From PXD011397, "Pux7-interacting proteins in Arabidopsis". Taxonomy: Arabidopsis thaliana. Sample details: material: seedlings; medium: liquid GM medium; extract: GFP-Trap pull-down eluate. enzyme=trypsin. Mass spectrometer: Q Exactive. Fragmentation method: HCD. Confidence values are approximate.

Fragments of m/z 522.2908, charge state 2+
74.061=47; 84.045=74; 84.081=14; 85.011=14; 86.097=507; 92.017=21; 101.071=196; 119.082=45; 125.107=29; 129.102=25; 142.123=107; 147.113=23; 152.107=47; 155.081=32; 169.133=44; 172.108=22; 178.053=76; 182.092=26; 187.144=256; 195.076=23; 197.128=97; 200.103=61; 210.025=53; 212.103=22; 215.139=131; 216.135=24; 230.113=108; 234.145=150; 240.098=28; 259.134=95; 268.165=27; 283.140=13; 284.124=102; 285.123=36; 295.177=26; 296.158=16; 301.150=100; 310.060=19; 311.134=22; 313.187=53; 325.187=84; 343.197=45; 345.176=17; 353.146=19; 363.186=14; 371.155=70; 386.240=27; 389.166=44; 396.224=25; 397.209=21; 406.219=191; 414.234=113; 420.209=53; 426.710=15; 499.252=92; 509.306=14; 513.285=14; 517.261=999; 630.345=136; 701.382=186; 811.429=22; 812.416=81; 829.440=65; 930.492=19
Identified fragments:
147.11	y_1
234.15	y_2
363.19	y_3
420.21	y_4
517.26	y_5
259.13	y_5++
630.35	y_6
701.38	y_7
829.44	y_8
930.49	y_9
215.14	b_2
343.20	b_3
414.23	b_4
129.10	y_1-H2O
216.14	y_2-H2O
345.18	y_3-H2O
499.25	y_5-H2O
811.43	y_8-H2O
812.42	y_8-NH3
406.22	y_8-H2O++
197.13	b_2-H2O
325.19	b_3-H2O
396.22	b_4-H2O
397.21	b_4-NH3
509.31	b_5-H2O
187.14	a_2
386.24	a_4
513.29	precursor-H2O++
155.08	int PG
172.11	int QA-CO
200.10	int QA
212.10	int TQ-H2O
230.11	int TQ
268.17	int IPG
283.14	int TQA-H2O
284.12	int PGE
301.15	int TQA
313.19	int QAI
371.16	int PGES
74.06	immonium T
84.05	immonium E-H2O
84.08	immonium K-NH3
86.10	immonium L/I
101.07	immonium Q
Best hit: LTQAIPGESK
Estimated probability: 99%
Could also be: none close
Elemental formula: C45H78N12O16; Monoisotopic mass: 1042.5659 Da; Bonds covered: 9 of 9; Neutral mass: 1042.567 Da; Residues whose order the peaks leave open: none